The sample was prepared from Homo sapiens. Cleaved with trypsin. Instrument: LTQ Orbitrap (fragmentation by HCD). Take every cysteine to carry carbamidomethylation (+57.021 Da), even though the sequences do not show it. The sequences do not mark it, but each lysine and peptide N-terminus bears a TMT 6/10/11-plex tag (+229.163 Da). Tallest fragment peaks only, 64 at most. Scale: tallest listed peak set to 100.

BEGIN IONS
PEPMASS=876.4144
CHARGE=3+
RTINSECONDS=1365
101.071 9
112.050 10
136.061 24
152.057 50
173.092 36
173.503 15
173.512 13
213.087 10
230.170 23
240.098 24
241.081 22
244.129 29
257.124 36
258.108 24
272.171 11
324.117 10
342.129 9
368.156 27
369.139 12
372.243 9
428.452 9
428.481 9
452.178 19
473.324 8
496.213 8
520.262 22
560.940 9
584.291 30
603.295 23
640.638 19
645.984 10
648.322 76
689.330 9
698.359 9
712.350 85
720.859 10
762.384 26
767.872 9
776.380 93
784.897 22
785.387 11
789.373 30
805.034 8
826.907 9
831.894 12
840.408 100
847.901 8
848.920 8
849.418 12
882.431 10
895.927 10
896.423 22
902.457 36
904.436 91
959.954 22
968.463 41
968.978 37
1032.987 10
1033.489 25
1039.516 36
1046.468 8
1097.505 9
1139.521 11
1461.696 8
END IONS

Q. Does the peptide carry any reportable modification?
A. No, there is none to report.

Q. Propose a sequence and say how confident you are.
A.
1. AACEQLHQQQQQQQEETAAAT - high, 99%

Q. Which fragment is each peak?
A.
372.24 b2
789.37 b5
902.46 b6
1039.52 b7
520.26 b7(2+)
584.29 b8(2+)
648.32 b9(2+)
712.35 b10(2+)
776.38 b11(2+)
840.41 b12(2+)
904.44 b13(2+)
968.46 b14(2+)
1032.99 b15(2+)
1097.51 b16(2+)
173.09 y2-18
244.13 y3-18
767.87 b11-17(2+)
831.89 b12-17(2+)
895.93 b13-17(2+)
959.95 b14-17(2+)
1139.52 b17-17(2+)
240.10 int EQ-18
257.12 int QQ
258.11 int EQ
101.07 immonium Q
230.17 whole tag
896.42 b13-17(2+) iso1